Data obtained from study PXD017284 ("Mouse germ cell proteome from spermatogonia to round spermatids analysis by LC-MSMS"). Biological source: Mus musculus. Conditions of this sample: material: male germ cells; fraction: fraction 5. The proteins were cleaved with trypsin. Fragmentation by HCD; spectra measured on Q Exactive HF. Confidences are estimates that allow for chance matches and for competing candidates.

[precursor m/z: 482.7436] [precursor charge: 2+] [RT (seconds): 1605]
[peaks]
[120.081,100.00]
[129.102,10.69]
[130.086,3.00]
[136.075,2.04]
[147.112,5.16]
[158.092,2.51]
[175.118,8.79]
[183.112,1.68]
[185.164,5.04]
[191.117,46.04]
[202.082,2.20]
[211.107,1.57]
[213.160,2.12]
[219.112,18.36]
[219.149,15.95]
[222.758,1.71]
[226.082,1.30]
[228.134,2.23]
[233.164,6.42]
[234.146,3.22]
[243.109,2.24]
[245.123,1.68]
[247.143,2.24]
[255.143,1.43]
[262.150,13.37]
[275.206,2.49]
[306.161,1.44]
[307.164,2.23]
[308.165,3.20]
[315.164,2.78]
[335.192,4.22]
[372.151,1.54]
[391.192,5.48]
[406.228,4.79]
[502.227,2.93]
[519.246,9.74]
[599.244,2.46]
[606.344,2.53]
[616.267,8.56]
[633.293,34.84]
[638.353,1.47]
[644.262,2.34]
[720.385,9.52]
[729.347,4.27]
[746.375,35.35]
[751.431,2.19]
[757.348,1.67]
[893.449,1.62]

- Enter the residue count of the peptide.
  A total of 8 residues.

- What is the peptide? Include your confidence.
  - AFLNQESR 99%

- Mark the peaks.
  imm. F 120.081; y1-17 158.092; y1 175.118; a2 191.117; b2 219.112; int LN 228.134; int NQ 243.109; y2-17 245.123; y2 262.150; int NQE 372.151; y3 391.192; y4-17 502.227; y4 519.246; y5-17 616.267; y5 633.293; y6-17 729.347; y6 746.375; y7 893.449